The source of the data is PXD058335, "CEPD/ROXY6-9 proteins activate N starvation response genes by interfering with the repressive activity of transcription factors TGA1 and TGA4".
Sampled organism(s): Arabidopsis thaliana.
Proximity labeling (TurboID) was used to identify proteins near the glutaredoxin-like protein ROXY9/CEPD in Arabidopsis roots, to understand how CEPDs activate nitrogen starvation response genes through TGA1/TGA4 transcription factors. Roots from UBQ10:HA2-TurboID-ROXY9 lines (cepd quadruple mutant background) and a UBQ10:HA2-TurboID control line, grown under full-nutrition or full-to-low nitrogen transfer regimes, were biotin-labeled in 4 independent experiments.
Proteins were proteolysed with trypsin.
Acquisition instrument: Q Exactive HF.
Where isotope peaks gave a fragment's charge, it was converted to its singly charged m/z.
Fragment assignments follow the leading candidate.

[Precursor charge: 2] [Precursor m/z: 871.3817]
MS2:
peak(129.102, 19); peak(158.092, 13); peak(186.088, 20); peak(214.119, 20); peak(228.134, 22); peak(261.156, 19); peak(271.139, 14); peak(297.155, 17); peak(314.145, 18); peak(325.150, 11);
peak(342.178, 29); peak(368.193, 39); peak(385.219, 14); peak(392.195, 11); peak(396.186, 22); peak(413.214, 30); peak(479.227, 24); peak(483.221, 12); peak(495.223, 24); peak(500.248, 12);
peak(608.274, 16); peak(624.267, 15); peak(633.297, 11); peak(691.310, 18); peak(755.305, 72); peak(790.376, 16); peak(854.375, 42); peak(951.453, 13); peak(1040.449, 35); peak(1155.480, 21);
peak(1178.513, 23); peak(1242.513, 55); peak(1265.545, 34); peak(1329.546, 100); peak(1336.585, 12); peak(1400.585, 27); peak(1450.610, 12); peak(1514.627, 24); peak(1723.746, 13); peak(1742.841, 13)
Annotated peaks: 129.102 = y1-H2O, 158.092 = int NA-CO, 186.088 = int NA, 214.119 = int VN, 228.134 = b3, 261.156 = y2, 271.139 = int GVN, 325.150 = b4-NH3, 342.178 = b4, 385.219 = a5, 392.195 = y3, 396.186 = b5-NH3, 413.214 = b5, 479.227 = y4, 483.221 = b6-NH3, 500.248 = b6, 608.274 = y5, 691.310 = y6-CH4SO, 755.305 = y6, 790.376 = y7-CH4SO, 854.375 = y7, 1040.449 = y8, 1155.480 = y9, 1178.513 = y10-CH4SO, 1242.513 = y10, 1265.545 = y11-CH4SO, 1329.546 = y11, 1336.585 = y12-CH4SO, 1400.585 = y12, 1514.627 = y13
Proposed sequence: AGVNASSDWVM[Oxidation]ESMNK
Assignment confidence: 0.80
Other contenders: AGVNASSDWVMESM[Oxidation]NK 0.20
Measured neutral mass: 1740.749 Da